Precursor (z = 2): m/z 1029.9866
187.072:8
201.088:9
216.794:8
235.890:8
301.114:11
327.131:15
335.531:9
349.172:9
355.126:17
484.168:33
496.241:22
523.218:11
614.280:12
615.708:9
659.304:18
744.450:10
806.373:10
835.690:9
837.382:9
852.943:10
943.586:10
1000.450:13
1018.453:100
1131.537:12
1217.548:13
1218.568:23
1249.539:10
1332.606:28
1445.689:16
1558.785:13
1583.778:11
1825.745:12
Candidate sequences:
  QGDAELINSIPDFYFSDK: 0.99
Mods: none; Calculated monoisotopic mass: 2057.9582 Da; Share of listed intensity explained: 72%; Bonds covered: 11 of 17; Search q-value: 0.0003; Observed mass: 2057.959 Da; Order not shown by the fragments: Q1-D3, A4-E5, P11-D12, S16-K18
Marked peaks:
  1018.45 y(8)
  484.17 b(5)-NH3
  1332.61 y(11)
  1218.57 y(10)
  496.24 y(4)
  659.30 y(5)
  355.13 b(4)-NH3
  1445.69 y(12)
  1558.79 y(13)
  1000.45 y(8)-H2O
  614.28 b(6)
  1131.54 y(9)
  301.11 b(3)
  523.22 internal PDFY
  806.37 y(6)
  201.09 internal AE
  349.17 y(3)
  187.07 internal DA

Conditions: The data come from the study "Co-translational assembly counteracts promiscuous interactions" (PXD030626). The sample originates from Saccharomyces cerevisiae. Protein cleavage by trypsin. The mass spectrometer was Orbitrap Fusion Lumos. Fragment m/z values are singly charged equivalents where a charge could be assigned, and as recorded otherwise.